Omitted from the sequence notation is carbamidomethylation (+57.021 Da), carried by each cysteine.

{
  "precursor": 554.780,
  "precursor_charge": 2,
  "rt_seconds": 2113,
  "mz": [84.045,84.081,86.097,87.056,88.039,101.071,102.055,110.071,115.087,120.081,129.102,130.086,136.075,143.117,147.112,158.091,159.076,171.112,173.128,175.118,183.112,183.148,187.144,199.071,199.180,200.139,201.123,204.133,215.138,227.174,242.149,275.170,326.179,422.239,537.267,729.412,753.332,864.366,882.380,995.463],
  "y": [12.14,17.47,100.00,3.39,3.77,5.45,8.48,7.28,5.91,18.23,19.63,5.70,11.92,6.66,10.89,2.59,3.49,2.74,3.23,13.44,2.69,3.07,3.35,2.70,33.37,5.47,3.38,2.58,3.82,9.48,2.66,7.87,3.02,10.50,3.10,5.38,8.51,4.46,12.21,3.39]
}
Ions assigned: immonium E-H2O = 84.05 | immonium K-NH3 = 84.08 | immonium L/I = 86.10 | immonium D = 88.04 | immonium E = 102.06 | immonium F = 120.08 | y1-H2O = 129.10 | y1-NH3 = 130.09 | y1 = 147.11 | a2 = 199.18 | y2-H2O = 200.14 | y2-NH3 = 201.12 | b2 = 227.17 | y3 = 275.17 | y4 = 422.24 | y5 = 537.27 | y7 = 753.33 | y8-H2O = 864.37 | y8 = 882.38 | y9 = 995.46
Best hit: LLESEDFGAK
Probability correct: 99%
Other possibilities: none
Modified residues: none; Chemical formula: C49H77N11O18; Calculated mass: 1107.5448 Da; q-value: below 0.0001; Protein match: 2-phosphoglycerate dehydratase (PHATRDRAFT_42962, B7FQ57); Position in protein: 294-303; Organism: Phaeodactylum tricornutum; Order taken from the database: S4-E5, G8-A9

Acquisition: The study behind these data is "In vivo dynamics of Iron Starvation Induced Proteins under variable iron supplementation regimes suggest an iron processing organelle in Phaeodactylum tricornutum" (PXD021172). The sample was prepared from Phaeodactylum tricornutum. Conditions of this sample: material: cells. The proteins underwent trypsin digestion. Tandem mass spectra were obtained on Q Exactive Plus.